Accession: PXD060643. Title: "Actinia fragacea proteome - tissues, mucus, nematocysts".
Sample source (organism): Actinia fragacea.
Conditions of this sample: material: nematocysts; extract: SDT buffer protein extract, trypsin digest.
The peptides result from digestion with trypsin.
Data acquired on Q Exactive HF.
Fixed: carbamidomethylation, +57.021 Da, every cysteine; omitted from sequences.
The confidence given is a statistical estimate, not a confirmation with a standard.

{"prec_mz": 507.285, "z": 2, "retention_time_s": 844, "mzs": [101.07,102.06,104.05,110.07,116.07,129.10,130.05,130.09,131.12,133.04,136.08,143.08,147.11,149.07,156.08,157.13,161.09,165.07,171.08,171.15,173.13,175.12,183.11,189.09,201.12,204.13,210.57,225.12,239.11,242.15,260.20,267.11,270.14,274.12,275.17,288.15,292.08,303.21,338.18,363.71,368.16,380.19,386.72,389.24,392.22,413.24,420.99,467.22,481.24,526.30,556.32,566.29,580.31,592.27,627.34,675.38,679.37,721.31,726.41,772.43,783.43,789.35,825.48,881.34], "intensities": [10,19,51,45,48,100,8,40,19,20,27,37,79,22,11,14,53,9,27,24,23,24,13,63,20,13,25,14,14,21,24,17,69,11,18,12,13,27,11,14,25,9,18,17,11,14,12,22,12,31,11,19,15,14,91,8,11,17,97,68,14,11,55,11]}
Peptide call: STVVTHELK - 0.99
Modifications: none | Chemical formula: C44H76N12O15 | Calculated monoisotopic mass: 1012.5553 Da | Share of listed intensity explained: 59% | Stretches of unproven order: S1-T2
Annotated peaks: imm. E 102.06; imm. H 110.07; y1-H2O 129.10; y1-NH3 130.09; y1 147.11; a2 161.09; b2-H2O 171.08; int(TV-CO) 173.13; int(TV-H2O) 183.11; b2 189.09; int(TV) 201.12; int(TH) 239.11; y2 260.20; int(HE) 267.11; b3-H2O 270.14; b3 288.15; int(VTH) 338.18; y6++ 363.71; int(THE) 368.16; int(HEL) 380.19; y3 389.24; y7++ 413.24; int(VTHE) 467.22; int(THEL) 481.24; y4 526.30; y5 627.34; y6 726.41; y7 825.48